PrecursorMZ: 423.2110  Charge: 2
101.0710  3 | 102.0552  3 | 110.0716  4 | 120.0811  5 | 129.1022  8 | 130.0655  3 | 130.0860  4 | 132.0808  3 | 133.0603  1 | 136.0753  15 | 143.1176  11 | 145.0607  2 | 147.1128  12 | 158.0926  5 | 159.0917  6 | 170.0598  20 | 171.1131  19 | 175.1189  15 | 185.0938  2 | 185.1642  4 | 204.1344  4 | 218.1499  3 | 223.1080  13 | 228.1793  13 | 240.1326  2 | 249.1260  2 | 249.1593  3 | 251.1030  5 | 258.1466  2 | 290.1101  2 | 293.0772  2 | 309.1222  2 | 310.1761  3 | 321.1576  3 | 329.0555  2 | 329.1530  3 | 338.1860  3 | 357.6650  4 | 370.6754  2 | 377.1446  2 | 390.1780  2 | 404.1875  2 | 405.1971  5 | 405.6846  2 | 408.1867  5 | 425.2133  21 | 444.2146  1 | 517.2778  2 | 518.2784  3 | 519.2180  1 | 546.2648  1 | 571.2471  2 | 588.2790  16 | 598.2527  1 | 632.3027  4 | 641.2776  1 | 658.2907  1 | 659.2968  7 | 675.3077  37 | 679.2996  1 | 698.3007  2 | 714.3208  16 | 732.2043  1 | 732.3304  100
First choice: LGSYSYR
Probability correct: 0.99
PTMs: none | Monoisotopic mass: 844.4079 Da | Protein's organism: Homo sapiens | Termini: one end was not made by the enzyme
Fragment ions:
175.12: y1
338.19: y2
425.21: y3
588.28: y4
675.31: y5
732.33: y6
171.11: b2
258.15: b3
158.09: y1-NH3
321.16: y2-NH3
408.19: y3-NH3
571.25: y4-NH3
658.29: y5-NH3
329.15: y5-H2O++
714.32: y6-H2O
357.67: y6-H2O++
240.13: b3-H2O
143.12: a2
145.06: internal-GS
223.11: internal-SY-CO
251.10: internal-SY
136.08: imm(Y)

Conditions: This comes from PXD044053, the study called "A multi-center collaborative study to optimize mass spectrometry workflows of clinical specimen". The biological material was derived from Homo sapiens. The digesting enzyme was trypsin. The data were collected using HCD fragmentation.